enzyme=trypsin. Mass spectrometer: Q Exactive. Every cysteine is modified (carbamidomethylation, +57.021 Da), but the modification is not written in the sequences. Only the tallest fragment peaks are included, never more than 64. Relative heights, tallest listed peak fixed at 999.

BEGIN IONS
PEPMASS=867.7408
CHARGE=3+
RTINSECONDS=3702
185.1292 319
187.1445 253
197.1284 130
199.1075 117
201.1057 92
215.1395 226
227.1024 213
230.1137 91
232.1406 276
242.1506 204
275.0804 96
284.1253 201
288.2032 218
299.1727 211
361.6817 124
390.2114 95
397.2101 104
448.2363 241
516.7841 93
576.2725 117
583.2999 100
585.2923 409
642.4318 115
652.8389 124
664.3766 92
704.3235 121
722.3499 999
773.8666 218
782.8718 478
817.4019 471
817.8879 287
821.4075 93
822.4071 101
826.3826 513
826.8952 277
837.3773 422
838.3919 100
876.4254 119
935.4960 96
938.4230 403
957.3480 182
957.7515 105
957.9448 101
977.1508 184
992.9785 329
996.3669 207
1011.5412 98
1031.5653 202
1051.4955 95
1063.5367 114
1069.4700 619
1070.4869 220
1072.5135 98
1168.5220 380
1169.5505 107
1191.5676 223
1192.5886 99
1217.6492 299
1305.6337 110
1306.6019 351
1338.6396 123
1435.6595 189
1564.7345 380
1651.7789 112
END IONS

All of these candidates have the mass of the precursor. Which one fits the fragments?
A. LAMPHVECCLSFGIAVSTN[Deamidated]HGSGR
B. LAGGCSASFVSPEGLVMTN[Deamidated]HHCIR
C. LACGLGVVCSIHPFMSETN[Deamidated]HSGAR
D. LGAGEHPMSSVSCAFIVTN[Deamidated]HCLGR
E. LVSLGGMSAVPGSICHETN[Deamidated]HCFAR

Choice B (LAGGCSASFVSPEGLVMTN[Deamidated]HHCIR). The counts of b and y ions that match are 3 for A, 18 for B, 2 for C, 4 for D and 0 for E.

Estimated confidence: 0.99
Annotated peaks: 722.3499 -> y5, 1069.4700 -> y8, 826.3826 -> y14^2+, 782.8718 -> y13^2+, 837.3773 -> y6, 585.2923 -> y4, 938.4230 -> y7, 1168.5220 -> y9, 1564.7345 -> y13, 992.9785 -> y17^2+, 185.1292 -> b2, 817.8879 -> y14-NH3^2+, 448.2363 -> y3, 288.2032 -> y2, 773.8666 -> y13-H2O^2+, 227.1024 -> internal PE, 299.1727 -> b4, 242.1506 -> b3, 284.1253 -> internal PEG, 361.6817 -> y5^2+, 1338.6396 -> y11, 199.1075 -> internal PE-CO, 1651.7789 -> y14, 397.2101 -> internal PEGL, 275.0804 -> internal GGC